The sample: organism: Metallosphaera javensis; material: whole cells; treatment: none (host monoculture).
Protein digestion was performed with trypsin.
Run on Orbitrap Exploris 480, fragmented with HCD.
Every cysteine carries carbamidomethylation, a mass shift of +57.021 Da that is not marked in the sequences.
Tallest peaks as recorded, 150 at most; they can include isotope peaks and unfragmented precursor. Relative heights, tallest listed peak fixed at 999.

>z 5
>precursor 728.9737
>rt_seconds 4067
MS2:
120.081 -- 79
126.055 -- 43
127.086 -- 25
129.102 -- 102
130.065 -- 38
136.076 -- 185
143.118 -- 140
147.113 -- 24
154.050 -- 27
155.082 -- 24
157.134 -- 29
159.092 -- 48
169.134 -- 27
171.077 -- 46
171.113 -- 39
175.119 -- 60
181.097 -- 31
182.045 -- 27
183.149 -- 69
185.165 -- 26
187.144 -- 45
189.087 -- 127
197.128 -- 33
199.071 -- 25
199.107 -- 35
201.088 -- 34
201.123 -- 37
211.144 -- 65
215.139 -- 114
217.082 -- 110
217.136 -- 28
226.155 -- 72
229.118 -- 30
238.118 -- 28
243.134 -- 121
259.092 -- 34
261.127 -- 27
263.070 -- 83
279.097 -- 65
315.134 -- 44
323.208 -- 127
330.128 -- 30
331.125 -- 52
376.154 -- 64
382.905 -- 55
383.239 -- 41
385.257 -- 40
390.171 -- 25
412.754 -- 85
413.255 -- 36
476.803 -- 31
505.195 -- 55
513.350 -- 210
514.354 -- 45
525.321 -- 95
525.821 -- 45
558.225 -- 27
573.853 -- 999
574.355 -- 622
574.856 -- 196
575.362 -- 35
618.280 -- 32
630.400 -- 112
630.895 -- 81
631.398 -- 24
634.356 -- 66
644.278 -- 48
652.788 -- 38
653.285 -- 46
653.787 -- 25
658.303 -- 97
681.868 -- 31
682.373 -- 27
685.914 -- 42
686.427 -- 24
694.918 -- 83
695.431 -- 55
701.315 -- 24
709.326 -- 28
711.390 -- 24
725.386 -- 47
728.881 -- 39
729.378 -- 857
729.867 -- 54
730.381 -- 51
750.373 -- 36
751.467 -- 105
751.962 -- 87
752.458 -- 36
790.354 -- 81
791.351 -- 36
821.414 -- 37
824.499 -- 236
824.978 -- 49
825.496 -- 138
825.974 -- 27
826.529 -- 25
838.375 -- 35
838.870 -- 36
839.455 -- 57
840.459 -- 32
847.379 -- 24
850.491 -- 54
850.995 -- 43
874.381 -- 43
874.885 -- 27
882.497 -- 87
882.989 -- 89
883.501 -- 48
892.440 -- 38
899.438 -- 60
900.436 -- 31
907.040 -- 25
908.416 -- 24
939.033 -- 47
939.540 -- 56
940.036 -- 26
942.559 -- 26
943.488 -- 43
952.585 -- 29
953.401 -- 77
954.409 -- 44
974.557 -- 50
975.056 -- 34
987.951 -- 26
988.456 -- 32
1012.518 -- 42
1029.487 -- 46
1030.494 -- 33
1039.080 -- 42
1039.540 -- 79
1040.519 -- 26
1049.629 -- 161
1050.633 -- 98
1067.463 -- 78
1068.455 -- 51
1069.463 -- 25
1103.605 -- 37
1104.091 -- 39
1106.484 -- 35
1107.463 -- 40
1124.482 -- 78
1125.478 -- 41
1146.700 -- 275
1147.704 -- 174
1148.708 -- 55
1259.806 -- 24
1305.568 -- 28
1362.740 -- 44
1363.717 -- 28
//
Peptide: SENMK[Methyl]WYNGPTLEEALDM[Oxidation]LEIPPKPVDKPLR
Confidence in the match: 85%
Monoisotopic mass: 3639.8317 Da
Share of listed intensity explained: 66%
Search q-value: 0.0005
Observed mass: 3639.832 Da
Stretches of unproven order: S1-E2, M4-W6, Y7-N8, P10-L12, P25-D27, P29-L30
Interpreted peaks:
- internal GP-CO, 127.086
- imm Y, 136.076
- internal GP, 155.082
- imm W, 159.092
- internal PV-CO, 169.134
- internal PT-CO, 171.113
- y1, 175.119
- internal PT-H2O, 181.097
- internal IP-CO, 183.149
- internal TL-CO, 187.144
- a2, 189.087
- internal PV, 197.128
- b2-H2O, 199.071
- internal PT, 199.107
- internal EA, 201.088
- internal LD-CO, 201.123
- internal IP, 211.144
- internal TL, 215.139
- b2, 217.082
- internal PK, 226.155
- internal LD, 229.118
- internal LE, 243.134
- internal EE, 259.092
- internal M[Oxidation]L, 261.127
- internal DM[Oxidation], 263.070
- internal PPK, 323.208
- internal EEA, 330.128
- b3, 331.125
- internal LDM[Oxidation], 376.154
- y10 3+, 382.905
- y10 3+ 13C, 383.239
- y3, 385.257
- internal M[Oxidation]LE, 390.171
- y7 2+, 412.754
- y7 2+ 13C, 413.255
- y8 2+, 476.803
- internal DM[Oxidation]LE, 505.195
- y4, 513.350
- y4 13C, 514.354
- y9 2+, 525.321
- y9 2+ 13C, 525.821
- y10 2+, 573.853
- y10 2+ 13C, 574.355
- y10 2+ 13C2, 574.856
- y10 2+ 13C3, 575.362
- y11 2+, 630.400
- internal PPKPVD, 634.356
- b11-H2O 2+, 652.788
- b11-NH3 2+, 653.285
- b11-NH3 2+ 13C, 653.787
- y12-H2O 2+, 685.914
- y12 2+, 694.918
- b12-H2O 2+, 709.326
- y13 2+, 751.467
- y13 2+ 13C, 751.962
- y13 2+ 13C2, 752.458
- b6, 790.354
- b6 13C, 791.351
- y7, 824.499
- y14 2+, 824.978
- y7 13C, 825.496
- b14-H2O 2+, 838.375
- b14-H2O 2+ 13C, 838.870
- b14 2+, 847.379
- y15-CH4SO 2+, 850.491
- y15-CH4SO 2+ 13C, 850.995
- b15-NH3 2+, 874.381
- b15-NH3 2+ 13C, 874.885
- y15 2+, 882.497
- y16 2+, 939.033
- y16 2+ 13C, 939.540
- y16 2+ 13C2, 940.036
- y17-CH4SO 2+, 942.559
- y8, 952.585
- y17 2+, 974.557
- y17 2+ 13C, 975.056
- b17-H2O 2+, 987.951
- b17-H2O 2+ 13C, 988.456
- y18 2+, 1039.080
- b8, 1067.463
- y19 2+, 1103.605
- b9-H2O, 1106.484
- b9-NH3, 1107.463
- b9, 1124.482
- b9 13C, 1125.478
- y10, 1146.700
- y10 13C, 1147.704
- y10 13C2, 1148.708
- b11-NH3, 1305.568